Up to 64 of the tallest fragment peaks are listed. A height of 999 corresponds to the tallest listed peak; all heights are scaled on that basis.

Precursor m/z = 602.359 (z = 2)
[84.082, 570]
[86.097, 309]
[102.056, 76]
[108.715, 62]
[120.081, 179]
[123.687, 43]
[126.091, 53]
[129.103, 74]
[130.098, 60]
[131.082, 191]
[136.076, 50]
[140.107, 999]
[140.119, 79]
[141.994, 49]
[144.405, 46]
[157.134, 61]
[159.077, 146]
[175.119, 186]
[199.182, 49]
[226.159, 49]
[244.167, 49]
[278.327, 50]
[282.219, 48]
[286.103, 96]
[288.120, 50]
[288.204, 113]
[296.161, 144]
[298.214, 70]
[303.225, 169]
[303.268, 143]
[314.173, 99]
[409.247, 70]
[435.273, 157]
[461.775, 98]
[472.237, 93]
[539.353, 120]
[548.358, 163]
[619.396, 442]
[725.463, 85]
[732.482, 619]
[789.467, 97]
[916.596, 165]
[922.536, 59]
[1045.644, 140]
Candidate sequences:
1. SAEK(prop)LALFLR, 90%
PTMs: propionylation on K4
Matched intensity: 50%
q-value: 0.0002
Source protein: Zinc finger CCHC domain-containing protein 3 (ZCCHC3, Q9NUD5)
Protein positions: 218-227
Order taken from the database: S1-A2
Fragment annotation: {"86.097": "immonium L/I", "102.056": "immonium E", "120.081": "immonium F", "131.082": "a2", "159.077": "b2", "175.119": "y1", "288.120": "b3", "288.204": "y2", "296.161": "int(EK(prop)-H2O)", "298.214": "int(K(prop)L)", "314.173": "int(EK(prop))", "435.273": "y3", "472.237": "b4", "548.358": "y4", "619.396": "y5", "732.482": "y6", "916.596": "y7", "1045.644": "y8"}

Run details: Organism(s): Homo sapiens. Recorded for this sample: run type: blank. Peptides were produced with trypsin as the protease. The fragmentation method was HCD, and the measurements were made on Q Exactive HF.